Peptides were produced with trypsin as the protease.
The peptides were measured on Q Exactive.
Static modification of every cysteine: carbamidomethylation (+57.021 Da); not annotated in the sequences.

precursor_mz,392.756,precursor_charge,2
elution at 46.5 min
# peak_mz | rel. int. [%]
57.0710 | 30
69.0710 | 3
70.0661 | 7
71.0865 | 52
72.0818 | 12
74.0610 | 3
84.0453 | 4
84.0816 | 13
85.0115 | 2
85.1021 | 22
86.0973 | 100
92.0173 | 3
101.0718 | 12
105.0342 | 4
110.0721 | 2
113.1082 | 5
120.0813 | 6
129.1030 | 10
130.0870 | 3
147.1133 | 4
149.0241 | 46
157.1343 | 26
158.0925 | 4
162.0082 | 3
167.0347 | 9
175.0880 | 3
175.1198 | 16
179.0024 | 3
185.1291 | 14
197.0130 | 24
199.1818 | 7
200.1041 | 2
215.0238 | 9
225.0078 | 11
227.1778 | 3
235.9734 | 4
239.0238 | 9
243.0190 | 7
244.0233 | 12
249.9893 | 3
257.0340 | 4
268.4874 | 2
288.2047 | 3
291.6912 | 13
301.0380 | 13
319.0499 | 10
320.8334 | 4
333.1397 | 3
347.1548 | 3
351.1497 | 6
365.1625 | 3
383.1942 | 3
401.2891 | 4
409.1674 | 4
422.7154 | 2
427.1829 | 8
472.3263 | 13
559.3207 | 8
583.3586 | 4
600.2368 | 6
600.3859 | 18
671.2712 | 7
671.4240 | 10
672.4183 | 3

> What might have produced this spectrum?
LAQALIR (99%)

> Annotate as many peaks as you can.
84.0453 immonium Q-NH3
86.0973 immonium L/I
101.0718 immonium Q
157.1343 a2
158.0925 y1-NH3
175.1198 y1
185.1291 b2
288.2047 y2
401.2891 y3
472.3263 y4
583.3586 y5-NH3
600.3859 y5
671.4240 y6

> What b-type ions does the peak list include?
b2.

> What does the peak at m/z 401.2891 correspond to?
That peak, m/z 401.2891, is y3: the last 3 residues (LIR), charge 1+.